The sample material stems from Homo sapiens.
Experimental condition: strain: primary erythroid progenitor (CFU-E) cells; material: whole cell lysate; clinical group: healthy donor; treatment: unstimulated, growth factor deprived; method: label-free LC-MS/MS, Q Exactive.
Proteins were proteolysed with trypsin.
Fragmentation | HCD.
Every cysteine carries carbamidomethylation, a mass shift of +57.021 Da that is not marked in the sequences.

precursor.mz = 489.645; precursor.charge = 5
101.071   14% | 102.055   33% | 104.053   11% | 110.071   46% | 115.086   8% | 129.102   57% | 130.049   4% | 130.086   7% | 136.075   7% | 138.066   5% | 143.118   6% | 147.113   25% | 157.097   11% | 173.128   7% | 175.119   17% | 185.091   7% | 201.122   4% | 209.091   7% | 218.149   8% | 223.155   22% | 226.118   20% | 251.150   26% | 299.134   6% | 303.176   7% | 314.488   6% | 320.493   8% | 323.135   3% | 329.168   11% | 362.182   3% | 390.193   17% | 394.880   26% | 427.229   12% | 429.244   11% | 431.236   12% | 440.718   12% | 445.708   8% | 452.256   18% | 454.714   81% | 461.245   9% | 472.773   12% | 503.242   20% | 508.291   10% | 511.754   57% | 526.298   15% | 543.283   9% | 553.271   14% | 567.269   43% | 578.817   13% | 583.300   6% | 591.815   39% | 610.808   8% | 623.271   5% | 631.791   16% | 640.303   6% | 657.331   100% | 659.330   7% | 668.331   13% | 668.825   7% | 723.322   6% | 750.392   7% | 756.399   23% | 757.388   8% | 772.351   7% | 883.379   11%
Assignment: HLEQRDEPQEPSNKVPEQQR
Probability: 99%
Modified residues: none | Explained intensity: 63% | Cleavages seen: 12 of 19 | Organism: Homo sapiens | Precursor neutral mass: 2443.189 Da
Ions assigned:
  101.071 imm. Q
  102.055 imm. E
  110.071 imm. H
  157.097 internal-PS-CO
  175.119 y_1
  185.091 internal-PS
  223.155 a_2
  226.118 internal-PQ
  251.150 b_2
  299.134 internal-PSN
  303.176 y_2
  329.168 y_5²⁺
  362.182 b_3-H2O
  390.193 b_6²⁺
  394.880 y_10³⁺
  427.229 internal-PSNK
  429.244 internal-SNKV
  431.236 y_3
  445.708 b_7-H2O²⁺
  454.714 b_7²⁺
  503.242 b_8²⁺
  526.298 internal-PSNKV
  543.283 y_9²⁺
  567.269 b_9²⁺
  583.300 y_10-NH3²⁺
  591.815 y_10²⁺
  631.791 b_10²⁺
  640.303 y_5-NH3
  657.331 y_5
  756.399 y_6